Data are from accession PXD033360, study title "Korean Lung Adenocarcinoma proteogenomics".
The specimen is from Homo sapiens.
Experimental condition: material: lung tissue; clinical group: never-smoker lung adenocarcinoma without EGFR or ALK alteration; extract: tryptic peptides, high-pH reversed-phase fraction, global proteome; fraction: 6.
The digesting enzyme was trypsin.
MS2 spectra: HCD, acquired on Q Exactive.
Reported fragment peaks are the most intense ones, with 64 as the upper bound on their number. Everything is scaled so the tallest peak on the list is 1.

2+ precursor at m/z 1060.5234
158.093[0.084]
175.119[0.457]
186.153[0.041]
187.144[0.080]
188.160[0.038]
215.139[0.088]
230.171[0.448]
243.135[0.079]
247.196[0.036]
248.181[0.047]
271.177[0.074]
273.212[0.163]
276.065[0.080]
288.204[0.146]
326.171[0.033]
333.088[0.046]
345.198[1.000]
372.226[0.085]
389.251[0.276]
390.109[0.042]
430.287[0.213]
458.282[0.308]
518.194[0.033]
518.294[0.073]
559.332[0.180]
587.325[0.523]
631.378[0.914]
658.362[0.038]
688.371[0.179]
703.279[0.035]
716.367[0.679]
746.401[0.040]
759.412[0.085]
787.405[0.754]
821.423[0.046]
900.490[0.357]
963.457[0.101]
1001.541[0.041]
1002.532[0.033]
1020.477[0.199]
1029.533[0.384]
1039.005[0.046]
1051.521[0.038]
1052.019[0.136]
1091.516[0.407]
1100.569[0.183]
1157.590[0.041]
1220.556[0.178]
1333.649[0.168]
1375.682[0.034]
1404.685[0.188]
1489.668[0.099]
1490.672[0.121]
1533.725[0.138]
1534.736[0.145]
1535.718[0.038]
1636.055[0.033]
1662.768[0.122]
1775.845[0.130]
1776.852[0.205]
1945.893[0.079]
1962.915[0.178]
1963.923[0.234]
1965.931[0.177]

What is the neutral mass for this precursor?
Neutral mass: 2119.032 Da; formula: (m/z − 1.00728) × 2.

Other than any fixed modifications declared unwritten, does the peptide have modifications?
Yes, a TMT 6/10/11-plex tag on the N-terminus and carbamidomethylation on C11.

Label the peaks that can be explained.
175.119,y1
288.204,y2
389.251,y3
518.294,y4
631.378,y5
746.401,y6
963.457,y8
1020.477,y9
1091.516,y10
1220.556,y11
1333.649,y12
1404.685,y13
1533.725,y14
1662.768,y15
1775.845,y16
345.198,b1
458.282,b2
587.325,b3
716.367,b4
787.405,b5
900.490,b6
1029.533,b7
1100.569,b8
1157.590,b9
1489.668,b12
158.093,y1-NH3
271.177,y2-NH3
372.226,y3-NH3
430.287,a2
559.332,a3
688.371,a4
759.412,a5
1001.541,a7
1051.521,p-H2O++
1052.019,p-NH3++
187.144,internal TL-CO
215.139,internal TL
243.135,internal LE
276.065,internal C[Carbamidomethyl]D
333.088,internal GC[Carbamidomethyl]D
390.109,internal GGC[Carbamidomethyl]D
518.194,internal C[Carbamidomethyl]DLE
230.171,intact tag
1490.672,b12 13C
1534.736,y14 13C
1776.852,y16 13C

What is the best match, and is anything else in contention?
[TMT6plex]-DLEEALEAGGC[Carbamidomethyl]DLETLR
Confidence: secure

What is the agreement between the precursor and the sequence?
A theoretical m/z of 1060.5226 puts the error at +0.8 ppm.

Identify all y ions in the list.
y1, y2, y3, y4, y5, y6, y8, y9, y10, y11, y12, y13, y14, y15 and y16.

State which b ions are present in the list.
b1, b2, b3, b4, b5, b6, b7, b8, b9 and b12.